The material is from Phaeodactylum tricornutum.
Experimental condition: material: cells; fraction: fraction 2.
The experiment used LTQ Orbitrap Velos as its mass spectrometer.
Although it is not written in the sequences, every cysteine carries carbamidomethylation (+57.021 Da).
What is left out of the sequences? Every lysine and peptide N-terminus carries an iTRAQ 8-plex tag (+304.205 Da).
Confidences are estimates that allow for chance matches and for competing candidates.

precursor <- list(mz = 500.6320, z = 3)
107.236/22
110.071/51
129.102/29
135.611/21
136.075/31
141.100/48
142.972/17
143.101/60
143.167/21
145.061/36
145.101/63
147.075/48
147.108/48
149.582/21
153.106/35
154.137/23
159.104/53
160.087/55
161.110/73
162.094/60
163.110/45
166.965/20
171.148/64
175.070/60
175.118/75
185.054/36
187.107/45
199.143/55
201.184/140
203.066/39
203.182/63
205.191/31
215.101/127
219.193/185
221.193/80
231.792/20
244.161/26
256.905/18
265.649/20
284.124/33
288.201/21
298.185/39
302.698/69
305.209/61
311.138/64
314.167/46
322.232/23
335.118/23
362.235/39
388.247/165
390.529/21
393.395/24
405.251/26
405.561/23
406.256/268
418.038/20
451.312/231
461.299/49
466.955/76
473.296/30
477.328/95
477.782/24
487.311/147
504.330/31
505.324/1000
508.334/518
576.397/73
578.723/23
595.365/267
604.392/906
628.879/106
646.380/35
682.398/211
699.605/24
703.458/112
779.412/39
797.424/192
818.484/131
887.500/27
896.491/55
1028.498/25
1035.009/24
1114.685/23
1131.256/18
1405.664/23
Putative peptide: TVVVDSSGK
Estimated confidence: very strong
PTMs: only the fixed ones; Molecular formula: C51[13C]14H114N16[15N]2O21; Precursor error: -5.0 ppm; Measured neutral mass: 1498.874 Da; Residues the ladder does not order: none
Explained peaks: 451.312 (y1), 508.334 (y2), 595.365 (y3), 298.185 (y3 2+), 682.398 (y4), 797.424 (y5), 896.491 (y6), 406.256 (b1), 505.324 (b2), 604.392 (b3), 703.458 (b4), 818.484 (b5), 779.412 (y5-H2O), 487.311 (b2-H2O), 887.500 (b6-H2O), 477.328 (a2), 576.397 (a3), 145.061 (internal-SG), 147.075 (internal-SS-CO), 171.148 (internal-VV-CO), 175.070 (internal-SS), 185.054 (internal-DS-H2O), 187.107 (internal-VD-CO), 199.143 (internal-VV), 203.066 (internal-DS), 215.101 (internal-VD), 314.167 (internal-VVD), 305.209 (tag ion)